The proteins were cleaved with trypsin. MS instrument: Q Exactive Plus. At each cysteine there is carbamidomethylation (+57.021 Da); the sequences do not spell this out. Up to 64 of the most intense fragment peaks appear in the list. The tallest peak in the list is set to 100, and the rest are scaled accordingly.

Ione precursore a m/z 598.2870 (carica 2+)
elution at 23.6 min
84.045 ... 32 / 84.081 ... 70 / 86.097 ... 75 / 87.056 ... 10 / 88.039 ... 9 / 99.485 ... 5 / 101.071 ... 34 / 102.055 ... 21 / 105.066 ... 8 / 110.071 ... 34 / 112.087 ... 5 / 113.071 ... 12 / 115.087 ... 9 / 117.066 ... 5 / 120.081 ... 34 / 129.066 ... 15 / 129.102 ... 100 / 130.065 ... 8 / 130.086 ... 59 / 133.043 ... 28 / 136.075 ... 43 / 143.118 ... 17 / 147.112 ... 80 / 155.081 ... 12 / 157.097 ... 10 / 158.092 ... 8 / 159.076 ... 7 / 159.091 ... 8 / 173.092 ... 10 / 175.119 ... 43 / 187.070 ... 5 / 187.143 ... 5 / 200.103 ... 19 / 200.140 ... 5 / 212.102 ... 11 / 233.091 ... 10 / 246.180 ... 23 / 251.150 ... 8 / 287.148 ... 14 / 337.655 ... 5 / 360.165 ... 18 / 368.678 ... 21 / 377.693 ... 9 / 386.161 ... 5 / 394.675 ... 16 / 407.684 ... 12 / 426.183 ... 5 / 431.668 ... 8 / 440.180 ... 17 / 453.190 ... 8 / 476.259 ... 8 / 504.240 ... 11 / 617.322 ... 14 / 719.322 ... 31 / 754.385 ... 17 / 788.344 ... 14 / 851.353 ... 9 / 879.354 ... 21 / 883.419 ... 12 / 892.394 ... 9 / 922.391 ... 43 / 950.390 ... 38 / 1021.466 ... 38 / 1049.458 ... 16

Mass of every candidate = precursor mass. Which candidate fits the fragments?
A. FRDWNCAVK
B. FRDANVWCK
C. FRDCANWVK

A, that is, FRDWNCAVK. How many b and y ions does each candidate match? 9 for A, 3 for B and 5 for C.

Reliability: confident, 99%
Ion assignments:
m/z 84.081: immonium K-NH3
m/z 87.056: immonium N
m/z 88.039: immonium D
m/z 112.087: immonium R-NH3
m/z 120.081: immonium F
m/z 129.102: y(1)-H2O
m/z 130.086: y(1)-NH3
m/z 133.043: immonium C(cam)
m/z 147.112: y(1)
m/z 159.091: immonium W
m/z 246.180: y(2)
m/z 287.148: b(2)-NH3
m/z 360.165: b(5)^2+
m/z 431.668: b(6)-NH3^2+
m/z 440.180: b(6)^2+
m/z 719.322: b(5)
m/z 851.353: a(6)
m/z 879.354: b(6)
m/z 892.394: y(7)
m/z 922.391: a(7)
m/z 950.390: b(7)
m/z 1021.466: a(8)
m/z 1049.458: b(8)